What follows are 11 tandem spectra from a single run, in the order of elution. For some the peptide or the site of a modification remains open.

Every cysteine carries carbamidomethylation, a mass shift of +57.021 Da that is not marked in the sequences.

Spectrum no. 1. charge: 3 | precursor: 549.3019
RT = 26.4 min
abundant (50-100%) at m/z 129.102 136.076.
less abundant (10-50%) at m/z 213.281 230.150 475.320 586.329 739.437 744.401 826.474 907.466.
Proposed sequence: LRSTAGTGYTYVTKK (confidence 90%)
Monoisotopic mass: 1644.8835 Da
Share of listed intensity explained: 88%
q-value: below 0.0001
Labelled peaks:
475.320  y4
739.437  y6
586.329  b6
744.401  b8
907.466  b9
129.102  y1-18
230.150  TK internal
136.076  immonium Y

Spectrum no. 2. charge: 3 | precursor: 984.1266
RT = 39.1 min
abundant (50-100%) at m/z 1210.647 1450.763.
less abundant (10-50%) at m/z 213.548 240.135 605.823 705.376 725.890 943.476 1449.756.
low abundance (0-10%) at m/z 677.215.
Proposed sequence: GNGGNGNSNGNGQSQSAPAAPAVTHSITEGAK (confidence 60%)
Labelled peaks:
705.376  y7
943.476  y9
1210.647  y12
605.823  y12(2+)
1449.756  y15
240.135  APA internal
1450.763  y15 13C

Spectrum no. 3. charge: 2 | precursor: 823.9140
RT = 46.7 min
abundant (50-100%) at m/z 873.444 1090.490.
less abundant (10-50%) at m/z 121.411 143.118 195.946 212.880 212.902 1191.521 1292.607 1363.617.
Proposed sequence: GIIATTGCPSGEVQTR (confidence 80%) or GLIATTGCPSGEVQTR (confidence 10%)
The I/L forms fit the peaks equally well.
Labelled peaks under the best match:
873.444  y8
1090.490  y10
1191.521  y11
1292.607  y12
1363.617  y13
143.118  a2

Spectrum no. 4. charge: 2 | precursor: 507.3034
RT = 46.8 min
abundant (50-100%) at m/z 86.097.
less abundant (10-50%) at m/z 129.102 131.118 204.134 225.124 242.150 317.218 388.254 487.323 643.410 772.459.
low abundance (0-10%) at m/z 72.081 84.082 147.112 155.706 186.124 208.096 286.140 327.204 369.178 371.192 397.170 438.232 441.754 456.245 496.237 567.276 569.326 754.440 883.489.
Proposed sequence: IQEGVVALGK (confidence 99%)
Monoisotopic mass: 1012.5917 Da
Share of listed intensity explained: 82%
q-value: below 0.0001
Labelled peaks:
147.112  y1
204.134  y2
317.218  y3
388.254  y4
487.323  y5
643.410  y7
772.459  y8
242.150  b2
371.192  b3
129.102  y1-18
186.124  y2-18
754.440  y8-18
883.489  y9-17
441.754  y9-18(2+)
225.124  b2-17
286.140  EGV internal
327.204  GVVA internal
72.081  immonium V
84.082  immonium K-17
86.097  immonium L/I

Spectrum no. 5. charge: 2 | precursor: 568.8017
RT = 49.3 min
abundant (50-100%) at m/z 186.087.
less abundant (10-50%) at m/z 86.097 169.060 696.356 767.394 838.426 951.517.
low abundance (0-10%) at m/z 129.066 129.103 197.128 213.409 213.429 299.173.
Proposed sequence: GQIAASDYLAK (confidence 90%)
Monoisotopic mass: 1135.5873 Da
Share of listed intensity explained: 91%
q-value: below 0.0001
Labelled peaks:
696.356  y6
767.394  y7
838.426  y8
951.517  y9
186.087  b2
299.173  b3
129.103  y1-18
169.060  b2-17
86.097  immonium L/I

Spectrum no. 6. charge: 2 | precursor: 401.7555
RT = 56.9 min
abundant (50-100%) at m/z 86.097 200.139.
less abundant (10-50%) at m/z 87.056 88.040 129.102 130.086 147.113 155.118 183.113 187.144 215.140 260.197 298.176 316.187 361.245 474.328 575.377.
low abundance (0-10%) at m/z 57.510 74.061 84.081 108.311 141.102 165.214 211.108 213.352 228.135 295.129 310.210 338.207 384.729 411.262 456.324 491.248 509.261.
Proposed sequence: NLTLTLK (confidence 99%)
Monoisotopic mass: 801.4960 Da
Share of listed intensity explained: 75%
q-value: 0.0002
Labelled peaks:
147.113  y1
260.197  y2
361.245  y3
474.328  y4
575.377  y5
228.135  b2
129.102  y1-18
130.086  y1-17
211.108  b2-17
87.056  a1
200.139  a2
187.144  LT-28 internal
215.140  LT internal
298.176  TLT-18 internal
316.187  TLT internal
74.061  immonium T
84.081  immonium K-17
86.097  immonium L/I

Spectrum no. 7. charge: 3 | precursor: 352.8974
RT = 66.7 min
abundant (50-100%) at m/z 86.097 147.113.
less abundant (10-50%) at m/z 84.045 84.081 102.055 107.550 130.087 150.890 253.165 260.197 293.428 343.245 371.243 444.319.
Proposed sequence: IRTLEALLK (confidence 99%)
Monoisotopic mass: 1055.6703 Da
Share of listed intensity explained: 88%
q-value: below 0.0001
Labelled peaks:
147.113  y1
260.197  y2
444.319  y4
371.243  b3
130.087  y1-17
253.165  b2-17
343.245  a3
84.045  immonium E-18
84.081  immonium K-17
86.097  immonium L/I
102.055  immonium E

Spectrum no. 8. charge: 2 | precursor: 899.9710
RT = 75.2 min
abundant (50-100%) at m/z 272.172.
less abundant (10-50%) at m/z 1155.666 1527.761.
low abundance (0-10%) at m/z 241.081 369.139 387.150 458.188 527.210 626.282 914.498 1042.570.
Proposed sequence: [Acetyl]-SEQASVLQTALNKDPR (confidence 90%)
Monoisotopic mass: 1797.9221 Da
Share of listed intensity explained: 93%
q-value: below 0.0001
Labelled peaks:
272.172  y2
914.498  y8
1042.570  y9
387.150  b3
458.188  b4
1527.761  b14
241.081  b2-18
369.139  b3-18
527.210  b5-18
626.282  b6-18

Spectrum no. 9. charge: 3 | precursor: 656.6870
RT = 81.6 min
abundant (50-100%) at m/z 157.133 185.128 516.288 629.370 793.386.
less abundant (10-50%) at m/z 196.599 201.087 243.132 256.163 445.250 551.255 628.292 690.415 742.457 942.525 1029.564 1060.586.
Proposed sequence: ALAEVDPDKSAELLAQAAR (confidence 90%)
Monoisotopic mass: 1967.0324 Da
Share of listed intensity explained: 77%
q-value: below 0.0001
Labelled peaks:
445.250  y4
516.288  y5
629.370  y6
742.457  y7
942.525  y9
1029.564  y10
185.128  b2
256.163  b3
157.133  a2
201.087  AE internal
243.132  EL internal
628.292  PDKSAE internal

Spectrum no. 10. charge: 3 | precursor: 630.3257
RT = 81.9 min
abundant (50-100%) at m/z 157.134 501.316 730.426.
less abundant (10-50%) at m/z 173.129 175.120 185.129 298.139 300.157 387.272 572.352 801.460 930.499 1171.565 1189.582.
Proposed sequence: ALDSLSLSGDEATGANIVR (confidence 99%)
Monoisotopic mass: 1887.9538 Da
Share of listed intensity explained: 92%
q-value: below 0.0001
Labelled peaks:
175.120  y1
387.272  y3
501.316  y4
572.352  y5
730.426  y7
801.460  y8
930.499  y9
1189.582  y12
185.129  b2
300.157  b3
1171.565  y12-18
157.134  a2

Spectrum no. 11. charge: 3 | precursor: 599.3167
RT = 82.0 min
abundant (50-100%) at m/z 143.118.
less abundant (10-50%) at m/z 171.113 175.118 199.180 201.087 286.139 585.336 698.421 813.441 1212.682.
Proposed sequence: AVAELGASHFDIPEAIR (confidence 90%)
Monoisotopic mass: 1794.9264 Da
Share of listed intensity explained: 75%
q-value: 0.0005
Labelled peaks:
175.118  y1
585.336  y5
698.421  y6
813.441  y7
171.113  b2
143.118  a2
201.087  AE internal

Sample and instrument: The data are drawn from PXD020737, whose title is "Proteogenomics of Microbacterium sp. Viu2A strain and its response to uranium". The sample is from Microbacterium sp. Sample details: strain: Viu2A. Digest: trypsin. Acquisition was done on Q Exactive HF.